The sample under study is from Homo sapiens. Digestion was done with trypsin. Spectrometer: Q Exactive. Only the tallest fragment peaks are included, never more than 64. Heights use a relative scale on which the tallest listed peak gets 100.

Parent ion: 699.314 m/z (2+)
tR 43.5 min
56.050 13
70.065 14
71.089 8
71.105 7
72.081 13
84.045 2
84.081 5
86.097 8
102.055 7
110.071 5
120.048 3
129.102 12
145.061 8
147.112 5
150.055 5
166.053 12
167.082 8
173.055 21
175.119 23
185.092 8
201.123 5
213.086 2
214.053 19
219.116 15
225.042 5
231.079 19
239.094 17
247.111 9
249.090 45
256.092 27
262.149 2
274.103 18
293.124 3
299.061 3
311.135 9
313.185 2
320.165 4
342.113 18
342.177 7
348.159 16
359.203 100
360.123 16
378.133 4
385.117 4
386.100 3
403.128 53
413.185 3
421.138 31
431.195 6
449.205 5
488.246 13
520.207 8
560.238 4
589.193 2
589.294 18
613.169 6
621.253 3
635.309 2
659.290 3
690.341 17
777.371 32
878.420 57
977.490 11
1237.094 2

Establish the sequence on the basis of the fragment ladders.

Precursor m/z = 699.314, charge = 2+, neutral mass = 1396.613 Da.

From the C-terminus, the y series, with water plus one proton (19.018) as its origin:
y1 175.119: +156.101 = R
y2 262.149: +87.030 = S
y3 359.203: +97.054 = P
y4 488.246: +129.043 = E
y5 589.294: +101.048 = T
y6 690.341: +101.047 = T
y7 777.371: +87.030 = S
y8 878.420: +101.049 = T
y9 977.490: +99.070 = V
Going from the last y ion to the whole peptide (MH+): 420.13 = an open gap

Stepping through the b ions from the N-terminus, beginning from a proton (1.007):
b ion 173.055: +172.048 = perhaps D + G (order unknown)
b ion 274.103: +101.048 = T
b ion 421.138: +147.035 = M(+15.99)
b ion 520.207: +99.069 = V
b ion 621.253: +101.046 = T

Sequence with mass gaps: [172.048 Da]TM(+15.99)VTSTTEPSR.

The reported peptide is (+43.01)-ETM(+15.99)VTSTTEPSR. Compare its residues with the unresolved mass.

(+43.01)-E weighs 172.048, for the gap of 172.048.
The peptide's calculated mass is 1396.614 Da.

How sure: 90%
Ions assigned: imm(P) 70.065; imm(V) 72.081; imm(E-H2O) 84.045; imm(E) 102.055; a1 145.061; internal PS-H2O 167.082; b1 173.055; y1 175.119; internal PS 185.092; internal VT 201.123; internal M(+15.99)V-CO 219.116; internal TM(+15.99)-H2O 231.079; internal M(+15.99)V 247.111; internal TM(+15.99) 249.090; b2-H2O 256.092; y2 262.149; b2 274.103; y3-NH3 342.177; internal TM(+15.99)V 348.159; y3 359.203; b3-H2O 403.128; b3 421.138; internal TM(+15.99)VT 449.205; y4 488.246; b4 520.207; y5 589.294; b5 621.253; y6 690.341; y7 777.371; y8 878.420; y9 977.490